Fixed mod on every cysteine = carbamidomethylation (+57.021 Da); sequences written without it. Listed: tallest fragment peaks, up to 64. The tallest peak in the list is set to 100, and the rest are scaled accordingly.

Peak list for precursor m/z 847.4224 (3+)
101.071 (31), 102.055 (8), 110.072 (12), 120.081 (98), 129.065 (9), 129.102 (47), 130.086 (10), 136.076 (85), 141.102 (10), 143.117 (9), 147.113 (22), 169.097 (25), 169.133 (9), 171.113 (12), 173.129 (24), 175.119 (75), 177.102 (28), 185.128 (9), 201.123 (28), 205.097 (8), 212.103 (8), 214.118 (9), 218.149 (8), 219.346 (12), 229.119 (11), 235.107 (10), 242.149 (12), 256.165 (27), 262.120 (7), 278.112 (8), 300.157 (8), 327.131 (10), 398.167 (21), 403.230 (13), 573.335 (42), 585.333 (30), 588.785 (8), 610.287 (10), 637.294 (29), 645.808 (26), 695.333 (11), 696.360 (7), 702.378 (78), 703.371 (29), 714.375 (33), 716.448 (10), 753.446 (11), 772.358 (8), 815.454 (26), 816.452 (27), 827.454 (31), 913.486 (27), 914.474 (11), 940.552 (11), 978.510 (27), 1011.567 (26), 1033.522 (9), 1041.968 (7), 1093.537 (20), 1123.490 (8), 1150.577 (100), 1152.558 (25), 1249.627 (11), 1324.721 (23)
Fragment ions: 101.071 -> Q immonium | 102.055 -> E immonium | 120.081 -> F immonium | 136.076 -> Y immonium | 141.102 -> a(2) | 143.117 -> int(AV-28) | 169.097 -> b(2) | 171.113 -> int(AV) | 175.119 -> y(1) | 201.123 -> int(LD-28) | 212.103 -> int(PN) | 214.118 -> int(NV) | 229.119 -> int(LD) | 242.149 -> int(LQ) | 262.120 -> int(FN) | 300.157 -> int(EAV) | 327.131 -> int(PND) | 398.167 -> b(4) | 403.230 -> y(3) | 573.335 -> y(5) | 588.785 -> b(10)(2+) | 637.294 -> b(11)-17(2+) | 645.808 -> b(11)(2+) | 695.333 -> b(12)(2+) | 702.378 -> y(6) | 772.358 -> b(14)-18(2+) | 815.454 -> y(7) | 816.452 -> y(7) isotope | 914.474 -> b(8) | 978.510 -> y(8) | 1093.537 -> y(9) | 1150.577 -> y(10) | 1249.627 -> y(11)
Top candidate: APNDFKLQDFNVGDYIEAVLDR via the M+1 peak, probability 90%
Modifications: none
Elemental formula: C114H171N29O37
Calculated mass: 2538.2391 Da
Share of listed intensity explained: 63%
Backbone bonds with an ion: 13 of 21
Protein's organism: Homo sapiens
Stretches of unproven order: A1-P2, N3-D4, F5-Q8, D9-F10, A18-V19, L20-D21

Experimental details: Derived from Homo sapiens. The peptides come from proteins digested with trypsin. Ion dissociation was performed by HCD.